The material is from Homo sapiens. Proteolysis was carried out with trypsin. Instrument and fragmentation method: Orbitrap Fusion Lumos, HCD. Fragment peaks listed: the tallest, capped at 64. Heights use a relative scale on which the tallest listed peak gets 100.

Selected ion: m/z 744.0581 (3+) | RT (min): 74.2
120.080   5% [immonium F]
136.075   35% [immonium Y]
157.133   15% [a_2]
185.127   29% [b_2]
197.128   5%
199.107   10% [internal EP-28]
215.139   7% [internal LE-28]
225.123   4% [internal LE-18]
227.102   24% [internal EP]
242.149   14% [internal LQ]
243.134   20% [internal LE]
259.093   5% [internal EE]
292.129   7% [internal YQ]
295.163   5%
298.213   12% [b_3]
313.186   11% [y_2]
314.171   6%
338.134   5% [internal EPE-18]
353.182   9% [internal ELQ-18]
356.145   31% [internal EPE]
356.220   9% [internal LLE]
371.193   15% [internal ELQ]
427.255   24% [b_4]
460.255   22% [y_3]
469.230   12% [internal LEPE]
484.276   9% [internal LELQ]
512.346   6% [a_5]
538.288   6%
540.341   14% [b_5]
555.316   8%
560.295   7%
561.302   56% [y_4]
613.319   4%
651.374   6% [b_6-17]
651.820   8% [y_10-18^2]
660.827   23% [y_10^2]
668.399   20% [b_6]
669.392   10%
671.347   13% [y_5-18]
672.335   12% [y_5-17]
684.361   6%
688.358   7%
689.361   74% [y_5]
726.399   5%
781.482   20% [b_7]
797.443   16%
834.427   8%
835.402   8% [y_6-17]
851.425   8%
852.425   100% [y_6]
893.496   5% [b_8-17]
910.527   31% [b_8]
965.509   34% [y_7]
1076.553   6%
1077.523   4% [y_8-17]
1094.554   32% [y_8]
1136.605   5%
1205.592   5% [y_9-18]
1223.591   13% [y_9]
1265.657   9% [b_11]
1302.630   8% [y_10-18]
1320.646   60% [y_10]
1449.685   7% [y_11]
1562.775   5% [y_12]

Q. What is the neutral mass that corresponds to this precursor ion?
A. 2229.152 Da = 3 × (m/z − 1.00728).

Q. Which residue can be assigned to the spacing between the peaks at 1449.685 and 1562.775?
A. It works out to 113.090, which fits leucine or isoleucine (L/I) (residue mass 113.084).

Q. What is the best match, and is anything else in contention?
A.
1. ALLELQLEPEELYQTFQR(+10.01), probability 99%

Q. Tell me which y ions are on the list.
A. y2, y3, y4, y5, y6, y7, y8, y9, y10, y11 and y12.

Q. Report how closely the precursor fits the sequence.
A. The m/z calculates to 744.0592, so the error is -1.4 ppm.

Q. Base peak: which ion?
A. m/z 852.425 represents y_6, namely the last 6 residues (YQTFQR), charge 1+.

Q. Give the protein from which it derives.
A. Elongation factor 2 (EEF2, P13639), residues 163 to 180.